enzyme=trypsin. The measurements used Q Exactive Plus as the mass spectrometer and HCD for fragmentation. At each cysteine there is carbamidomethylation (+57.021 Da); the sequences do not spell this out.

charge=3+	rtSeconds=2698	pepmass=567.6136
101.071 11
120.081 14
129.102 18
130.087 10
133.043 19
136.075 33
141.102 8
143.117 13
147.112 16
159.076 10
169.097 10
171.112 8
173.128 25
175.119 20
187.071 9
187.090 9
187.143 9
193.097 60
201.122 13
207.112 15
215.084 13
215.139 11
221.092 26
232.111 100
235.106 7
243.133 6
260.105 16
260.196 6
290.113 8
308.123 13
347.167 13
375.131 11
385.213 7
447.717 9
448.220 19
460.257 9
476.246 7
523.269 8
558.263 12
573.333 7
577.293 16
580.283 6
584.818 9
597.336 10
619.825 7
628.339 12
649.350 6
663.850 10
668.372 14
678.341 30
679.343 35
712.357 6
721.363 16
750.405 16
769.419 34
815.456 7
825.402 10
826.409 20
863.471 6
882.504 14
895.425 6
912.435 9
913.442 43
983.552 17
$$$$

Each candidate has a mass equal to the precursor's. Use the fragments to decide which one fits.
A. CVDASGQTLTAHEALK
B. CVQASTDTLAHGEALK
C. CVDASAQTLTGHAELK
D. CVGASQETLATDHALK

A. b and y ions that find a matching peak: 14 for A, 4 for B, 9 for C and 4 for D.

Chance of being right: 99%
Assigned peaks: 101.07 is Imm-Q | 129.10 is y1-H2O | 130.09 is y1-NH3 | 133.04 is a1 | 147.11 is y1 | 232.11 is a2 | 260.11 is b2 | 260.20 is y2 | 375.13 is b3 | 385.21 is y7 2+ | 584.82 is y11 2+ | 597.34 is y5 | 619.83 is y12-NH3 2+ | 628.34 is y12 2+ | 663.85 is y13 2+ | 668.37 is y6 | 712.36 is y14-H2O 2+ | 721.36 is y14 2+ | 769.42 is y7 | 882.50 is y8 | 983.55 is y9
Apparently also in the isolation window: GYSFTTTAER/2 at m/z 566.77, with 175.12 is y1 | 221.09 is b2 | 308.12 is b3 | 476.25 is y4 | 577.29 is y5 | 678.34 is y6 | 912.44 is y8